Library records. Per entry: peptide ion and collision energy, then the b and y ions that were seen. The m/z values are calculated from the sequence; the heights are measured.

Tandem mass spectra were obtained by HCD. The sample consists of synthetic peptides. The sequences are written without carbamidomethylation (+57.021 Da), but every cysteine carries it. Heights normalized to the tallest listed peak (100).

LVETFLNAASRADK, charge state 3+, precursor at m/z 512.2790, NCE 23
m/z: 213.160; Int: 20 <b2>
m/z: 342.202; Int: 2 <b3>
m/z: 416.717; Int: 2 <y8++>
m/z: 473.259; Int: 3 <y9++>
m/z: 546.793; Int: 5 <y10++>
m/z: 597.317; Int: 15 <y11++>
m/z: 661.839; Int: 100 <y12++>
m/z: 711.373; Int: 13 <y13++>
m/z: 832.427; Int: 1 <y8>

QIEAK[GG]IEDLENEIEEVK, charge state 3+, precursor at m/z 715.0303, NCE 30
m/z: 147.113; Int: 27 <y1>
m/z: 242.150; Int: 23 <b2>
m/z: 246.181; Int: 28 <y2>
m/z: 371.193; Int: 6 <b3>
m/z: 375.224; Int: 16 <y3>
m/z: 430.722; Int: 4 <y7++>
m/z: 442.230; Int: 6 <b4>
m/z: 495.243; Int: 5 <y8++>
m/z: 504.266; Int: 46 <y4>
m/z: 521.264; Int: 4 <b8++>
m/z: 551.785; Int: 5 <y9++>
m/z: 617.350; Int: 47 <y5>
m/z: 684.367; Int: 5 <b5>
m/z: 746.393; Int: 34 <y6>
m/z: 763.870; Int: 2 <b12++>
m/z: 851.431; Int: 19 <y13++>
m/z: 860.436; Int: 100 <y7>
m/z: 886.949; Int: 10 <y14++>
m/z: 951.471; Int: 12 <y15++>
m/z: 989.479; Int: 76 <y8>
m/z: 1008.013; Int: 4 <y16++>
m/z: 1102.563; Int: 21 <y9>
m/z: 1217.590; Int: 32 <y10>
m/z: 1346.632; Int: 26 <y11>
m/z: 1459.716; Int: 10 <y12>

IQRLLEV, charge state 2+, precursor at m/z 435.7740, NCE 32
m/z: 118.086; Int: 53 <y1>
m/z: 242.150; Int: 6 <b2>
m/z: 247.129; Int: 4 <y2>
m/z: 256.171; Int: 12 <b4++>
m/z: 312.713; Int: 5 <b5++>
m/z: 377.235; Int: 3 <b6++>
m/z: 398.251; Int: 45 <b3>
m/z: 511.335; Int: 49 <b4>
m/z: 624.419; Int: 83 <b5>
m/z: 629.398; Int: 50 <y5>
m/z: 753.462; Int: 76 <b6>
m/z: 757.457; Int: 100 <y6>

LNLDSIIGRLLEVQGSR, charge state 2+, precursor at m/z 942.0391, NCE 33
m/z: 175.119; Int: 14 <y1>
m/z: 228.134; Int: 20 <b2>
m/z: 319.172; Int: 4 <y3>
m/z: 341.218; Int: 3 <b3>
m/z: 447.231; Int: 5 <y4>
m/z: 456.245; Int: 3 <b4>
m/z: 543.277; Int: 4 <b5>
m/z: 546.299; Int: 26 <y5>
m/z: 557.820; Int: 3 <y10++>
m/z: 656.361; Int: 3 <b6>
m/z: 670.904; Int: 3 <y12++>
m/z: 675.342; Int: 5 <y6>
m/z: 714.420; Int: 100 <y13++>
m/z: 771.934; Int: 4 <y14++>
m/z: 788.426; Int: 6 <y7>
m/z: 828.476; Int: 2 <y15++>
m/z: 885.497; Int: 2 <y16++>
m/z: 901.510; Int: 9 <y8>
m/z: 982.568; Int: 4 <b9>
m/z: 1095.652; Int: 2 <b10>
m/z: 1208.736; Int: 2 <b11>
m/z: 1337.779; Int: 11 <b12>
m/z: 1436.847; Int: 3 <b13>

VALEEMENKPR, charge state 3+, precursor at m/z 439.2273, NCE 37
m/z: 171.113; Int: 49 <b2>
m/z: 175.119; Int: 31 <y1>
m/z: 257.658; Int: 5 <y4++>
m/z: 272.172; Int: 100 <y2>
m/z: 322.180; Int: 4 <y5++>
m/z: 387.700; Int: 17 <y6++>
m/z: 400.267; Int: 30 <y3>
m/z: 452.221; Int: 6 <y7++>
m/z: 514.310; Int: 77 <y4>
m/z: 516.743; Int: 7 <y8++>
m/z: 573.285; Int: 5 <y9++>
m/z: 643.352; Int: 76 <y5>
m/z: 774.393; Int: 88 <y6>
m/z: 903.435; Int: 86 <y7>
m/z: 1032.478; Int: 71 <y8>

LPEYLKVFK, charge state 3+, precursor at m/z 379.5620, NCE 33
m/z: 147.113; Int: 81 <y1>
m/z: 197.128; Int: 8 <y3++>
m/z: 211.144; Int: 14 <b2>
m/z: 294.181; Int: 100 <y2>
m/z: 340.187; Int: 5 <b3>
m/z: 393.250; Int: 56 <y3>
m/z: 399.250; Int: 11 <y6++>
m/z: 463.771; Int: 4 <y7++>
m/z: 503.250; Int: 21 <b4>
m/z: 512.297; Int: 31 <y8++>
m/z: 521.345; Int: 47 <y4>
m/z: 616.334; Int: 6 <b5>
m/z: 797.492; Int: 62 <y6>
m/z: 926.535; Int: 53 <y7>

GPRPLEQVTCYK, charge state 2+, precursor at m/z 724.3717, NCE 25
m/z: 147.113; Int: 74 <y1>
m/z: 310.176; Int: 94 <y2>
m/z: 311.183; Int: 68 <b3>
m/z: 389.714; Int: 6 <b7++>
m/z: 439.248; Int: 41 <b8++>
m/z: 470.207; Int: 74 <y3>
m/z: 489.772; Int: 38 <b9++>
m/z: 569.787; Int: 38 <b10++>
m/z: 571.254; Int: 88 <y4>
m/z: 650.362; Int: 50 <b6>
m/z: 651.319; Int: 15 <b11++>
m/z: 670.323; Int: 26 <y5>
m/z: 778.421; Int: 41 <b7>
m/z: 798.381; Int: 12 <y6>
m/z: 877.489; Int: 79 <b8>
m/z: 978.537; Int: 74 <b9>
m/z: 1137.561; Int: 47 <y9>
m/z: 1138.567; Int: 100 <b10>
m/z: 1301.631; Int: 56 <b11>

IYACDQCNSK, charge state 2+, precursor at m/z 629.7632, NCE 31
m/z: 147.113; Int: 2 <y1>
m/z: 234.145; Int: 3 <y2>
m/z: 277.155; Int: 35 <b2>
m/z: 348.188; Int: 11 <y3>
m/z: 456.171; Int: 10 <y7++>
m/z: 491.689; Int: 7 <y8++>
m/z: 508.218; Int: 10 <y4>
m/z: 573.221; Int: 10 <y9++>
m/z: 636.277; Int: 11 <y5>
m/z: 751.308; Int: 23 <b6>
m/z: 911.339; Int: 36 <b7>
m/z: 982.372; Int: 100 <y8>
m/z: 1145.435; Int: 20 <y9>

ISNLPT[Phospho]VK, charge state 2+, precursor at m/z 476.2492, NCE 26
m/z: 147.113; Int: 10 <y1>
m/z: 201.123; Int: 41 <b2>
m/z: 246.181; Int: 5 <y2>
m/z: 315.166; Int: 30 <b3>
m/z: 427.195; Int: 2 <y3>
m/z: 428.250; Int: 11 <b4>
m/z: 524.248; Int: 40 <y4>
m/z: 637.332; Int: 15 <y5>
m/z: 751.375; Int: 58 <y6>
m/z: 838.407; Int: 100 <y7>

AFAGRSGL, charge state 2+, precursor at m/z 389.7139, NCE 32
m/z: 132.102; Int: 2 <y1>
m/z: 219.113; Int: 9 <b2>
m/z: 276.155; Int: 2 <y3>
m/z: 489.278; Int: 24 <y5>
m/z: 560.315; Int: 100 <y6>
m/z: 707.383; Int: 7 <y7>

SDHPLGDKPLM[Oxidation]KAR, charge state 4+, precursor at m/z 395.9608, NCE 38
m/z: 175.119; Int: 100 <y1>
m/z: 203.066; Int: 10 <b2>
m/z: 246.156; Int: 79 <y2>
m/z: 284.140; Int: 3 <b8+++>
m/z: 317.689; Int: 10 <y5++>
m/z: 340.125; Int: 86 <b3>
m/z: 366.215; Int: 45 <y6++>
m/z: 374.251; Int: 90 <y3>
m/z: 425.706; Int: 3 <b8++>
m/z: 430.263; Int: 31 <y7++>
m/z: 437.178; Int: 10 <b4>
m/z: 516.287; Int: 21 <y9++>
m/z: 521.286; Int: 38 <y4>
m/z: 550.262; Int: 3 <b5>
m/z: 572.829; Int: 17 <y10++>
m/z: 607.283; Int: 3 <b6>
m/z: 621.355; Int: 10 <y11++>
m/z: 634.370; Int: 31 <y5>
m/z: 722.310; Int: 10 <b7>
m/z: 731.423; Int: 93 <y6>
m/z: 859.518; Int: 7 <y7>
m/z: 1031.567; Int: 10 <y9>

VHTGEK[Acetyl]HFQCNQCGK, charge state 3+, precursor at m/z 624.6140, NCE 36
m/z: 147.113; Int: 11 <y1>
m/z: 204.134; Int: 19 <y2>
m/z: 237.135; Int: 100 <b2>
m/z: 338.182; Int: 11 <b3>
m/z: 364.165; Int: 32 <y3>
m/z: 492.223; Int: 5 <y4>
m/z: 589.745; Int: 13 <y9++>
m/z: 606.266; Int: 11 <y5>
m/z: 674.798; Int: 13 <y10++>
m/z: 694.352; Int: 3 <b6>
m/z: 766.297; Int: 26 <y6>
m/z: 767.830; Int: 11 <y12++>
m/z: 818.354; Int: 26 <y13++>
m/z: 894.356; Int: 16 <y7>
m/z: 1041.424; Int: 32 <y8>
m/z: 1178.483; Int: 11 <y9>